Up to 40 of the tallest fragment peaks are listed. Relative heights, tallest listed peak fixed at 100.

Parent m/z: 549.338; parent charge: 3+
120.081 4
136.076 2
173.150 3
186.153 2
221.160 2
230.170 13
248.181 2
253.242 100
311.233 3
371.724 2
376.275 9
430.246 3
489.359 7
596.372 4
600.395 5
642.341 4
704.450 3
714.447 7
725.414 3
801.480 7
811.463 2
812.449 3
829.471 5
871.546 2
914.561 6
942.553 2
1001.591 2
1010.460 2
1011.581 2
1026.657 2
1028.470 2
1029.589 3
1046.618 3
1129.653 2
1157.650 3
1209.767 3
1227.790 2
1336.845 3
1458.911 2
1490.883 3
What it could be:
  (+229.16)-RINESLSQLK(+229.16) (99%)
Mods: a TMT 6/10/11-plex tag on the N-terminus and a TMT 6/10/11-plex tag on K10
Molecular formula: C66[13C]8H130N18[15N]2O21
Calculated monoisotopic mass: 1644.9928 Da
Intensity explained: 35%
Bonds covered: 6 of 9
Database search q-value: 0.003
Source protein: Transcription factor HES-1 (HES1, Q14469)
Species: Homo sapiens
Measured neutral mass: 1644.992 Da
Order taken from the database: R1-E4
Assigned peaks: 230.17 whole tag, 371.72 b4^2, 376.28 y1, 489.36 y2, 596.37 b3-NH3, 600.40 y3-NH3, 704.45 y4, 725.41 b4-NH3, 801.48 a5, 811.46 b5-H2O, 812.45 b5-NH3, 829.47 b5, 914.56 a6, 942.55 b6, 1001.59 a7, 1011.58 b7-H2O, 1029.59 b7, 1129.65 a8, 1157.65 b8

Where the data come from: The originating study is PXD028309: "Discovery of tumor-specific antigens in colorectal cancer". The biological source of the sample is Homo sapiens. CHAPS lysis, W6/32 anti-HLA class I immunoprecipitation of MHC I peptides, TMT labeling (TMT6plex cell lines, TMT10plex tissues), C18 desalting; nanoLC C18 106-min gradient, Orbitrap Exploris 480 positive mode DDA top20. The sample: material: colon tissue (tumor and matched normal adjacent tissue); clinical group: colorectal cancer patient; extract: MHC class I immunoprecipitation (W6/32); tmt channels: normal adjacent tissue (126) and tumor (127N). Protease: trypsin. MS used: Orbitrap Exploris 480.